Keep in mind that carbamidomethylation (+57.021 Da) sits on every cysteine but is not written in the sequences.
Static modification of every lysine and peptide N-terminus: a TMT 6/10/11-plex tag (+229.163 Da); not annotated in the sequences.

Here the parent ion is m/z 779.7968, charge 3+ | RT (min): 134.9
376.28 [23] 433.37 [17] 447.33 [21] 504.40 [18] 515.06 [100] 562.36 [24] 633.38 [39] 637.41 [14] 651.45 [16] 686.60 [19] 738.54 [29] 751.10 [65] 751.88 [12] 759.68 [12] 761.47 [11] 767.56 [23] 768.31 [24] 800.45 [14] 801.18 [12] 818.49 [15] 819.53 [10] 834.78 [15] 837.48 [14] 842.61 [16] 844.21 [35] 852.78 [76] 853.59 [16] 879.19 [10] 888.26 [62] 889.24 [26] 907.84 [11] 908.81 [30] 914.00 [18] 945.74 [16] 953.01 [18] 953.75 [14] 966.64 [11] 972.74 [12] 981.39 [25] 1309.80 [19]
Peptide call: KNLVDPFVEVSFAGK (high, 99%)
Modified residues: only the fixed ones
Calculated monoisotopic mass: 2336.3713 Da
Precursor error: -1.1 ppm
Bond coverage: 8 of 14
Annotation:
376.28 y1
433.37 y2
504.40 y3
651.45 y4
738.54 y5
837.48 y6
966.64 y7
1309.80 y10
515.06 b5++
686.60 b8++
751.10 b9++
800.45 b10++
844.21 b11++
953.01 b13++
633.38 y4-H2O
908.81 b12-H2O++
972.74 b14-H2O++

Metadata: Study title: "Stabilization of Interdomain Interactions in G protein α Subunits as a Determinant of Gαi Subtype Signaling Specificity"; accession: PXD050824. The origin of the sample is Homo sapiens. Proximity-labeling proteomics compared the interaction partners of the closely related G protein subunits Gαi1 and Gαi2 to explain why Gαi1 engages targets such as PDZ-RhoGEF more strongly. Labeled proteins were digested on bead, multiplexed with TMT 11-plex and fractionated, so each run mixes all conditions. The proteins were cleaved with trypsin. Run on Orbitrap Fusion, fragmented with CID. Fragment masses are of low resolution, good to about 0.5 m/z.